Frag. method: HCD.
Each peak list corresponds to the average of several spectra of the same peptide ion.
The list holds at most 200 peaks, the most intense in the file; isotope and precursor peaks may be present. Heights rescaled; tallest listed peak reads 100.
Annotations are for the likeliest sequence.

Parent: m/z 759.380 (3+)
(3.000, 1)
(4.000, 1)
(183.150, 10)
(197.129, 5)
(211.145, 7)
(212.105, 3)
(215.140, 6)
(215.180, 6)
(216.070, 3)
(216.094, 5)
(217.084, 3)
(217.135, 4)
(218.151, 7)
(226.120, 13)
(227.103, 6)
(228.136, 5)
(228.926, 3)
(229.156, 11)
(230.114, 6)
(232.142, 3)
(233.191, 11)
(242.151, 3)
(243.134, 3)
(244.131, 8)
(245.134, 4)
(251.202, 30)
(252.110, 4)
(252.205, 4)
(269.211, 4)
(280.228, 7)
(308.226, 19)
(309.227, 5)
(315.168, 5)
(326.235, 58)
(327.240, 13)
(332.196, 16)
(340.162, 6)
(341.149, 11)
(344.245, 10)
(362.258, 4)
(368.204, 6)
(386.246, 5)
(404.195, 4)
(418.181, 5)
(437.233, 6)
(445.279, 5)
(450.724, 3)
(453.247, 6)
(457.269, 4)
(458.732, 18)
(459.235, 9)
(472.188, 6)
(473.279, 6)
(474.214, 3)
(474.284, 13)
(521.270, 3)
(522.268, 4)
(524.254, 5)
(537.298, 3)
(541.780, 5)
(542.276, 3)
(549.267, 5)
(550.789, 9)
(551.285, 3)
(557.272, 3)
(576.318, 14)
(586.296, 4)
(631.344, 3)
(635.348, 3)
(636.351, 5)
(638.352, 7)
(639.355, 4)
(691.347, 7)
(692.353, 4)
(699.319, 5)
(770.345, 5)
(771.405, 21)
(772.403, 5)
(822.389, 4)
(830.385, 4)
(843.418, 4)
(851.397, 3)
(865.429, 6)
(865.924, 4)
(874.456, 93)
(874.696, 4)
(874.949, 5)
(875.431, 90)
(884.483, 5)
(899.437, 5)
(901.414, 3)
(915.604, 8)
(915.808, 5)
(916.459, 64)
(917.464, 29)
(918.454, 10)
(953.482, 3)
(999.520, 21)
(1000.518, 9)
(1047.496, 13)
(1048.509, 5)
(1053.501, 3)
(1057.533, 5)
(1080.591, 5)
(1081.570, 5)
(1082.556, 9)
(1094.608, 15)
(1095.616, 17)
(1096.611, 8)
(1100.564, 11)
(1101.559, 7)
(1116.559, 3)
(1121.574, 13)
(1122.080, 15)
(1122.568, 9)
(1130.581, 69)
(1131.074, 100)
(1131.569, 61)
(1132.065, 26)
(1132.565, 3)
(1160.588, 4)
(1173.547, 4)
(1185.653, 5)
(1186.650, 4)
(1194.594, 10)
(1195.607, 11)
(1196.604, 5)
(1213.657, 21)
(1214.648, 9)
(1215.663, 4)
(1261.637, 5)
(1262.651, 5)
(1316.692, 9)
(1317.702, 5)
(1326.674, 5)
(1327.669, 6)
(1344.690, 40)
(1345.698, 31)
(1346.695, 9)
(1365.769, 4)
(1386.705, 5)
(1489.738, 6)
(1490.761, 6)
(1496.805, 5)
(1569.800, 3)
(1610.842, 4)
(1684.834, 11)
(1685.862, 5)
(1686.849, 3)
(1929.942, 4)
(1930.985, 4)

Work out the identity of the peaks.
y8 = 916.459 | y8 isotope = 917.464 | b7 = 771.405 | b11 = 1213.657 | b9 = 999.520 | y8(2+) = 458.732 | y3 = 332.196 | y5 = 576.318 | b10 = 1100.564 | internal-PQD = 341.149 | y8 2nd isotope = 918.454 | b10(2+) = 550.789 | internal-TLM[+15.9949]P = 459.235 | b11 isotope = 1214.648 | b10-H2O = 1082.556 | b9 isotope = 1000.518 | y2 = 218.151 | b6-H2O = 638.352 | b10 isotope = 1101.559 | y6 = 691.347 | internal-PQDM = 472.188 | internal-PQDMIN = 699.319 | y4 = 445.279 | y3-NH3 = 315.168 | b7 isotope = 772.403 | b8 = 884.483 | a11 = 1185.653 | y8-NH3 = 899.437 | b10-H2O(2+) = 541.780 | y6 isotope = 692.353 | a11 isotope = 1186.650 | b11 2nd isotope = 1215.663 | y15-H2O(2+) = 830.385 | b6-H2O isotope = 639.355 | b10-H2O(2+) isotope = 542.276 | b10(2+) isotope = 551.285

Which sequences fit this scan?
ERLSLGDLDTLM[+15.9949]PQDMINAK (almost certain, 99%)

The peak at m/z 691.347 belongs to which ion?
Ion y6 is the peak at m/z 691.347: the last 6 residues (DMINAK), charge 1+.

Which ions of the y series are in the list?
y2, y3, y4, y5, y6 and y8.